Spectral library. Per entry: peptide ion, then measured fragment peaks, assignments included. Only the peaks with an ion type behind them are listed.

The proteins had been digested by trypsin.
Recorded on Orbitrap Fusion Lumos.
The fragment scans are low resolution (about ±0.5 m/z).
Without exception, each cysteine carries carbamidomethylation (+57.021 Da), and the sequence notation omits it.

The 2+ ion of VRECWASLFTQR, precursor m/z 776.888
649.39 / 1000 y10^2
664.44 / 115 y5
731.49 / 134 b5
751.30 / 112 y6
767.73 / 323 precursor-H2O^2
1002.49 / 111 b8
1008.63 / 110 y8
1149.64 / 130 b9
1168.67 / 136 y9
1297.73 / 204 y10
1378.58 / 112 b11
Certainty: 99%

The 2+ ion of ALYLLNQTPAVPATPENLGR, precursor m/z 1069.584
348.20 / 133 b3
459.38 / 36 y4
461.29 / 130 b4
574.37 / 55 b5
685.43 / 170 y6
688.53 / 47 b6
769.49 / 39 y7-NH3
786.52 / 69 y7
816.53 / 60 b7
900.59 / 62 b8-NH3
917.64 / 80 b8
937.51 / 52 y9-NH3
954.54 / 873 y9
1053.67 / 98 y10
1124.76 / 60 y11
1203.67 / 48 y12-H2O
1221.73 / 1000 y12
1322.79 / 291 y13
1432.89 / 64 y14-H2O
1450.82 / 112 y14
1564.93 / 278 y15
1678.00 / 95 y16
Certainty: 99%

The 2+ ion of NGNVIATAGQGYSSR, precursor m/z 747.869
172.08 / 48 b2
258.07 / 31 a3
269.16 / 35 b3-NH3
286.13 / 182 b3
349.18 / 34 y3
357.24 / 70 a4
367.23 / 28 b4-H2O
368.16 / 39 b4-NH3
385.23 / 192 b4
470.40 / 26 a5
481.29 / 46 b5-NH3
498.31 / 45 b5
569.30 / 89 y5 or b6
652.32 / 45 b7-H2O
697.38 / 45 y6
754.39 / 274 y7
825.41 / 224 y8
926.48 / 490 y9
979.49 / 91 y10-H2O
997.55 / 1000 y10
1092.64 / 57 y11-H2O
1110.65 / 925 y11
1209.71 / 180 y12
Certainty: 99%

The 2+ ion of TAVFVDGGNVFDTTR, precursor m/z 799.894
173.06 / 103 b2
272.16 / 182 b3
377.22 / 98 y3
391.23 / 44 a4
401.27 / 39 b4-H2O
419.31 / 81 b4
492.29 / 52 y4
518.36 / 31 b5
639.35 / 119 y5
738.47 / 69 y6
852.47 / 66 y7
861.51 / 28 b9
909.48 / 112 y8
966.53 / 508 y9
1063.59 / 61 y10-H2O
1081.55 / 1000 y10
1162.64 / 30 y11-H2O
1180.59 / 571 y11
1309.71 / 33 y12-H2O
1327.70 / 549 y12
1426.79 / 64 y13
Certainty: 99%

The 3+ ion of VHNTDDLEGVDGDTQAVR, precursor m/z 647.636
473.29 / 107 y4
491.34 / 65 b9^2
574.45 / 246 y5
630.25 / 127 y12^2
682.32 / 237 b6
689.36 / 140 y6
729.48 / 57 y7-NH3
746.42 / 405 y7
747.56 / 72 y7 13C
767.40 / 76 a7
795.43 / 275 b7
843.52 / 147 y8-H2O
861.45 / 1000 y8
906.51 / 84 b8-H2O
924.51 / 178 b8
960.62 / 128 y9
963.49 / 118 b9-H2O
981.52 / 679 b9
1017.53 / 241 y10
1080.52 / 59 b10
Certainty: 99%